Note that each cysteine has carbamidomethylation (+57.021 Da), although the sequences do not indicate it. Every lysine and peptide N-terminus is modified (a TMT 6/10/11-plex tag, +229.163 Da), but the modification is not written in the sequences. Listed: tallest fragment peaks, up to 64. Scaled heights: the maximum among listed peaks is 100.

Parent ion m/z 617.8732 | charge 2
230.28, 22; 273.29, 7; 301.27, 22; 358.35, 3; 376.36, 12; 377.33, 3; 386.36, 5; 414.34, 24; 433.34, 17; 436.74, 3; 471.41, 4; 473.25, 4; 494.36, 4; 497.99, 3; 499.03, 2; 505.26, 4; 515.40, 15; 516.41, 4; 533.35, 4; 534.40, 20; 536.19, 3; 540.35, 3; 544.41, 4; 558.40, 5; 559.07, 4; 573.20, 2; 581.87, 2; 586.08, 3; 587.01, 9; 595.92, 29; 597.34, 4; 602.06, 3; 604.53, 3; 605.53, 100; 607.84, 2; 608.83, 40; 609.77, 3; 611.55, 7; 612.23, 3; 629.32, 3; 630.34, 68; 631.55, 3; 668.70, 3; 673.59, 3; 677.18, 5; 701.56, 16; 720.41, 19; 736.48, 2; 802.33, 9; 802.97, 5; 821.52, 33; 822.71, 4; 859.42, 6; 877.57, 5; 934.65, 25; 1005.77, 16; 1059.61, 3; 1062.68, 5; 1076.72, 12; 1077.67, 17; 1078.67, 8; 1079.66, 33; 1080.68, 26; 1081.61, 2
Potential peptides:
* ALTDATGK (firm)
Modified residues: only the fixed ones | Formula: C48[13C]8H97N11[15N]2O17 | Calculated monoisotopic mass: 1233.7334 Da | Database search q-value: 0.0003 | From protein: Amphiphysin (PAPYR_6733, A0ABQ8UEJ8) | Location: 18-25 | Protein's organism: Paratrimastix pyriformis | Stretches of unproven order: none
Annotation: 273.29 (a1), 301.27 (b1), 358.35 (y1-H2O), 376.36 (y1), 377.33 (y1 M+1), 386.36 (a2), 414.34 (b2), 433.34 (y2), 515.40 (b3), 534.40 (y3), 605.53 (y4), 608.83 (precursor-H2O 2+), 630.34 (b4), 701.56 (b5), 720.41 (y5), 821.52 (y6), 822.71 (y6 M+1), 934.65 (y7)

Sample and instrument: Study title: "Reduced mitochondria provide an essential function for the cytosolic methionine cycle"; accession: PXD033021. The sample comes from Paratrimastix pyriformis. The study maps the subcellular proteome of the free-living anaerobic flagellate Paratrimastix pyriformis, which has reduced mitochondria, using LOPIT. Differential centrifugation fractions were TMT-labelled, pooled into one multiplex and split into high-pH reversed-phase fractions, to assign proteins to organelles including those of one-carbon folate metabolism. Sample conditions: material: cells; tmt channels: differential centrifugation subcellular fractions (LOPIT). Proteolytic enzyme: trypsin. Spectra were recorded on Orbitrap Fusion using CID fragmentation. Fragment masses are of low resolution, good to about 0.5 m/z.